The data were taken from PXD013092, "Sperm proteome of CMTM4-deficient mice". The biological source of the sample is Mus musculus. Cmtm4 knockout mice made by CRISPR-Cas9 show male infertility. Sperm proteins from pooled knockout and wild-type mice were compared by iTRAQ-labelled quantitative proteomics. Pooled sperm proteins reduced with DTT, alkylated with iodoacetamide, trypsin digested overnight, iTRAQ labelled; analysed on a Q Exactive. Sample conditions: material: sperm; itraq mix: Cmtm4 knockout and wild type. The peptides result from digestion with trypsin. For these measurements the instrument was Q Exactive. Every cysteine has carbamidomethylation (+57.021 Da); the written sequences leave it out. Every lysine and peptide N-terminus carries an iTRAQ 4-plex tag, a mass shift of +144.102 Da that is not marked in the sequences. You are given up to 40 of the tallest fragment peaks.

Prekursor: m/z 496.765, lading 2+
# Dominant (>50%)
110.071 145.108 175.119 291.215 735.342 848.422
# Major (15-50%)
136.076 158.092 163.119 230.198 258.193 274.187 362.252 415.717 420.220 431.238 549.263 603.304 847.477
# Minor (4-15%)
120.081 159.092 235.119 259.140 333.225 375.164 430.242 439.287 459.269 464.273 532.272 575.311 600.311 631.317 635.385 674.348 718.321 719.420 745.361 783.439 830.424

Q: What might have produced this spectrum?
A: IWEGSTR
Match confidence: almost certain

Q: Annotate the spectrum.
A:
* 175.12 = y1
* 420.22 = y4
* 549.26 = y5
* 735.34 = y6
* 258.19 = b1
* 158.09 = y1-NH3
* 259.14 = y2-NH3
* 718.32 = y6-NH3
* 230.20 = a1
* 159.09 = Imm-W
* 145.11 = whole tag

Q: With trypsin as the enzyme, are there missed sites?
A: Zero missed sites.